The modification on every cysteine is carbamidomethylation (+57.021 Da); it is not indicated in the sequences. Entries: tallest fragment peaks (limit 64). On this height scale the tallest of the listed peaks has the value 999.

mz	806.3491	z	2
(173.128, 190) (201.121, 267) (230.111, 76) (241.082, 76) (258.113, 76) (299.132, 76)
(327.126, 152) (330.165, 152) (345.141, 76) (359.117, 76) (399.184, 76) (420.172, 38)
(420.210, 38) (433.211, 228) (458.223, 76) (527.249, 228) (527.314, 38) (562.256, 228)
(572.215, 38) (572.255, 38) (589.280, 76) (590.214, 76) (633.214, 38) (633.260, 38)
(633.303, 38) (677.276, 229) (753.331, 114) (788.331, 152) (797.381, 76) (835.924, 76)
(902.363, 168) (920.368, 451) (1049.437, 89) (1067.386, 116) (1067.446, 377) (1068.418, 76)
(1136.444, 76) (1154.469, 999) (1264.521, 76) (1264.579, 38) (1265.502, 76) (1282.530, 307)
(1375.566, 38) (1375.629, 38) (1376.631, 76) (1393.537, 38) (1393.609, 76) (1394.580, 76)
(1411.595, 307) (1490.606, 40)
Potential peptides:
* SIEQSFDQDESGNR	99%
Mods: none
Mass error: +1.7 ppm
Matched intensity: 73%
Bond coverage: 8 of 13
Observed mass: 1610.684 Da
Residues whose order the peaks leave open: S1-I2, D7-Q8, S11-R14
Interpreted peaks: 173.128 = a2 | 201.121 = b2 | 327.126 = internal-EQS-18 | 330.165 = b3 | 345.141 = internal-EQS | 359.117 = internal-DQD | 433.211 = y4 | 458.223 = b4 | 527.249 = b5-18 | 562.256 = y5 | 633.260 = y11-17^2 | 677.276 = y6 | 902.363 = y8-18 | 920.368 = y8 | 1049.437 = y9-18 | 1067.446 = y9 | 1136.444 = y10-18 | 1154.469 = y10 | 1264.521 = y11-18 | 1265.502 = y11-17 | 1282.530 = y11 | 1393.537 = y12-18 | 1411.595 = y12

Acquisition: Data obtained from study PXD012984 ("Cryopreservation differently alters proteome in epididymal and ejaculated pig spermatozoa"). Taxon: Sus scrofa domesticus. Protease: trypsin. For these measurements the instrument was TripleTOF 5600.